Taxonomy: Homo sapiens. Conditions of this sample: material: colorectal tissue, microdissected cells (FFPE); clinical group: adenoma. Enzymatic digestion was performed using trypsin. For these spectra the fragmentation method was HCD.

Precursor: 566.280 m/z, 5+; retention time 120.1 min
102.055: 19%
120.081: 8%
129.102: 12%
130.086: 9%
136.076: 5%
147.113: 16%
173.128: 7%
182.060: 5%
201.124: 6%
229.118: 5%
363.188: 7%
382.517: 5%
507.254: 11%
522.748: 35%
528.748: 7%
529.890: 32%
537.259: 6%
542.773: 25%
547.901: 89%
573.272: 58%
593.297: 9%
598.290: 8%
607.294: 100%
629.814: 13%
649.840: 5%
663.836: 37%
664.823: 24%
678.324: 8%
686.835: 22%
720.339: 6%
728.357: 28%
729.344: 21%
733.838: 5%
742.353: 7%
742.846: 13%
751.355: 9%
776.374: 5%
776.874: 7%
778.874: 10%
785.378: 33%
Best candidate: EREERIAEAEIENLTGARHMESEK
Estimated confidence: strong
Mods: none | Cleavages seen: 10 of 23 | Precursor neutral mass: 2826.364 Da | Residues the ladder does not order: E1-E8, G16-E21, S22-E23
Assigned peaks: 607.294 -> b10 2+, 573.272 -> y10 2+, 663.836 -> b11 2+, 522.748 -> y9 2+, 785.378 -> b13 2+, 728.357 -> b12 2+, 542.773 -> b9 2+, 686.835 -> y12 2+, 102.055 -> a1, 147.113 -> y1, 742.846 -> y13-NH3 2+, 629.814 -> y11 2+, 129.102 -> y1-H2O, 507.254 -> b8 2+, 751.355 -> y13 2+, 130.086 -> y1-NH3, 598.290 -> b10-H2O 2+, 678.324 -> y12-NH3 2+, 363.188 -> y3, 776.874 -> b13-H2O 2+ iso1, 742.353 -> y13-H2O 2+, 776.374 -> b13-H2O 2+, 382.517 -> y10 3+